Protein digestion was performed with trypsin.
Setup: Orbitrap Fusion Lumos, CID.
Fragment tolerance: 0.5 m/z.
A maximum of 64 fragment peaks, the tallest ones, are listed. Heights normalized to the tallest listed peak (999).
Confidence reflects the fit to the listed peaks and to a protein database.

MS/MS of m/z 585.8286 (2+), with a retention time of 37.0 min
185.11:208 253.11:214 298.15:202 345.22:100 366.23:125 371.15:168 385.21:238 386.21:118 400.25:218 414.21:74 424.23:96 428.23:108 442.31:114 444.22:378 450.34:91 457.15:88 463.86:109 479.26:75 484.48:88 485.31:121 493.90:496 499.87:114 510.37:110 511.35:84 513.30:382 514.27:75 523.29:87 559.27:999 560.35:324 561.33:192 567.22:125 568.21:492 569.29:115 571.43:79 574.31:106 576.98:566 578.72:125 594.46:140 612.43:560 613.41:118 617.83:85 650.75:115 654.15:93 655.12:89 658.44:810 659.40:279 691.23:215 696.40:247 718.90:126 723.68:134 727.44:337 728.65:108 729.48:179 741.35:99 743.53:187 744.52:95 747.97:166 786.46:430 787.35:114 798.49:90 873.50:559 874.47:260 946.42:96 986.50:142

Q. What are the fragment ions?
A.
mz,ion
559.27,y5
658.44,y6
576.98,prec-H2O²⁺
612.43,b7
873.50,y9
493.90,y10²⁺
786.46,y8
513.30,b6
444.22,y4
727.44,b8
560.35,y5+i
659.40,y6+i
874.47,y9+i
385.21,b4
185.11,b2
298.15,b3
729.48,y7
986.50,y10
594.46,b7-H2O
613.41,b7+i
442.31,b5
787.35,y8+i
424.23,b5-H2O
514.27,b6+i
414.21,a5

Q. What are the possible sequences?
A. AILSGAVDPTAR [very high, 99%]

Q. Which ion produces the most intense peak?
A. The peak at m/z 559.27 comes from y5, that is, the last 5 residues (DPTAR), charge 1+.

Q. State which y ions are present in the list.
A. y4, y5, y6, y7, y8, y9 and y10.